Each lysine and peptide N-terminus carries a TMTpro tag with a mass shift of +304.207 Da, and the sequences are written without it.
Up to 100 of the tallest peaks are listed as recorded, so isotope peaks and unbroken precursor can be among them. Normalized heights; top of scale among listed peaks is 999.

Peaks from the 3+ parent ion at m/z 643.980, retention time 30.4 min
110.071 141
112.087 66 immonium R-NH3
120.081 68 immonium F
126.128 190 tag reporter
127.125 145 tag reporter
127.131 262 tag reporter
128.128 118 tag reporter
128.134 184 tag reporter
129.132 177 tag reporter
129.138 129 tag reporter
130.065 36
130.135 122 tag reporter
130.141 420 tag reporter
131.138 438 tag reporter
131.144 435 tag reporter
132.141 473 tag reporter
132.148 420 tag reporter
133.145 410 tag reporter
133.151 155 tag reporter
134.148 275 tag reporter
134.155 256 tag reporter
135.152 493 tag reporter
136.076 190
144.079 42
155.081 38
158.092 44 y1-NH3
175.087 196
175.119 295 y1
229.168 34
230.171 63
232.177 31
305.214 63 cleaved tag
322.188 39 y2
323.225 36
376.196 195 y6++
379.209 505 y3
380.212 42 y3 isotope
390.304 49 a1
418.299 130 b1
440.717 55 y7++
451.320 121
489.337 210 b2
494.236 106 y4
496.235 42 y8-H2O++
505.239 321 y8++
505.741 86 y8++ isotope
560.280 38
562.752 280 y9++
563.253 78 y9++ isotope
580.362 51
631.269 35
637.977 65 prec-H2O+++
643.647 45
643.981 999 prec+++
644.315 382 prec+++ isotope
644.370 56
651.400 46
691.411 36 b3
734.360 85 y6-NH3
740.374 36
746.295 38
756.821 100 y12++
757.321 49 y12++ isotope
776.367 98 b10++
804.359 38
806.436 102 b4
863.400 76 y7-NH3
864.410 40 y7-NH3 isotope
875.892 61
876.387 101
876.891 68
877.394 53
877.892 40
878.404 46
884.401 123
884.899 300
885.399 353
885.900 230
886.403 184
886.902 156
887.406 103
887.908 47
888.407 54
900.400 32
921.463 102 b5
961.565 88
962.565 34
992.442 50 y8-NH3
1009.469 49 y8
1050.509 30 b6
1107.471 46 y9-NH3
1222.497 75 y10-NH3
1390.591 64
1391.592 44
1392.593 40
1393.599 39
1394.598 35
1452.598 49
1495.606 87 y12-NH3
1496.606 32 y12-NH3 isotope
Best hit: IAW[Oxidation]DDEETRDGFR
Confidence: probable, 90%
Alternative assignments: none
Elemental formula: C77[13C]7H125N21[15N]2O29; Calculated monoisotopic mass: 1928.9189 Da; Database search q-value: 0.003; Precursor neutral mass: 1928.918 Da

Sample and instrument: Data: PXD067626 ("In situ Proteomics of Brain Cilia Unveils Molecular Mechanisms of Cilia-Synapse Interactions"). Origin (species): Mus musculus. Sample details: extract: streptavidin-enriched biotinylated proteins; fraction: fraction 3. The proteins had been digested by trypsin. Fragmentation mode: HCD.